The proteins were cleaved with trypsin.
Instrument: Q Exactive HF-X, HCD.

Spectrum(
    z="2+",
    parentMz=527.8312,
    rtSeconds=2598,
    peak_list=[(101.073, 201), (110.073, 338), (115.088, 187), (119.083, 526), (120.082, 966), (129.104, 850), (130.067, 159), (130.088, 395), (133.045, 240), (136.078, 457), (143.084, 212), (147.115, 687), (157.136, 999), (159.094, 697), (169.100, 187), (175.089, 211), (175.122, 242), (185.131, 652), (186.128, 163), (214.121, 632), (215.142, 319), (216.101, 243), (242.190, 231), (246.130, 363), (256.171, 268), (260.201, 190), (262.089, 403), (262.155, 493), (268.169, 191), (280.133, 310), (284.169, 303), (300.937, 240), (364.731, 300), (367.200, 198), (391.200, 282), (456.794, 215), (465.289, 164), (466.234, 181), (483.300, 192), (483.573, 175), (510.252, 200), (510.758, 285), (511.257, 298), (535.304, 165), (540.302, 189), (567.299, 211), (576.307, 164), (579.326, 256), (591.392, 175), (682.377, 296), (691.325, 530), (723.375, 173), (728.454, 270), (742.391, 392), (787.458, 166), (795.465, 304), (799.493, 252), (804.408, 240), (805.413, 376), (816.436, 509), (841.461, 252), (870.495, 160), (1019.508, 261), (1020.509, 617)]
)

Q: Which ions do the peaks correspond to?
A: y1 at 147.12; y2 at 260.20; y5 at 591.39; y6 at 728.45; y6++ at 364.73; y7 at 799.49; y8++ at 456.79; b2 at 143.08; b3 at 256.17; b6 at 535.30; b7 at 682.38; b8 at 795.47; y1-H2O at 129.10; y1-NH3 at 130.09; y2-H2O at 242.19; a2 at 115.09; Imm-H at 110.07; Imm-F at 120.08

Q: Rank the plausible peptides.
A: {"AALAHAFIIK": "99%"}
Likely interfering peptide: LATC(cam)LSQLYHESR/3 at m/z 526.60, with y1 at 175.12; b2 at 185.13; y2 at 262.16; y3 at 391.20; y5 at 691.33; y6 at 804.41; y8 at 1019.51